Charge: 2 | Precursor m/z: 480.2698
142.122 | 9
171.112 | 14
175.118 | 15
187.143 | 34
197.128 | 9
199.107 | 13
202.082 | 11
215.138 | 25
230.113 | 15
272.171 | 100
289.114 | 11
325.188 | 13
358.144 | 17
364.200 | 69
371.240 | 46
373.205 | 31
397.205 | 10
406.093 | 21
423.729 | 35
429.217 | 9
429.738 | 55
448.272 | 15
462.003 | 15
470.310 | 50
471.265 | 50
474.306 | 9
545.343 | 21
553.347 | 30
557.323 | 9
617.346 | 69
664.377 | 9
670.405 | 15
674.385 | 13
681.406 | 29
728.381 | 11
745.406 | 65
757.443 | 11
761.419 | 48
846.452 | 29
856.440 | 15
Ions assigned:
175.118: y1 +R
272.171: y2 +P
371.240: y3 +V
470.310: y4 +V
617.346: y5 +M[+15.9949]
745.406: y6 +Q
373.205: y6 2+
846.452: y7 +T
423.729: y7 2+
215.138: b2 +LT
553.347: y5-CH4SO
681.406: y6-CH4SO
728.381: y6-NH3
197.128: b2-H2O
325.188: b3-H2O
187.143: a2
448.272: precursor-CH4SO 2+
471.265: precursor-H2O 2+
230.113: internal TQ
Best hit: LTQM[+15.9949]VVPR [very high, 99%]
Formula: C41H74N12O12S
Calculated monoisotopic mass: 958.5270 Da
Precursor error: -2.0 ppm
Bond coverage: 7 of 7
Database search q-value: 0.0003
Order taken from the database: none
Probable second peptide in the scan: TPSEASIVR, 2+, precursor 480.26. Ions: b2 199.107, y4 474.306, y5 545.343, y6 674.385, y7 761.419

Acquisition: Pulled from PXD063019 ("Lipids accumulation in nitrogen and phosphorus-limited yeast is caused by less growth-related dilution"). Species in the dataset: Yarrowia lipolytica and Rhodotorula toruloides. Conditions of this sample: strain: IFO0880; material: cells; method: label-free data-dependent acquisition, Orbitrap Fusion Lumos. Protease for the digest: trypsin. The technique used to fragment the peptides was HCD.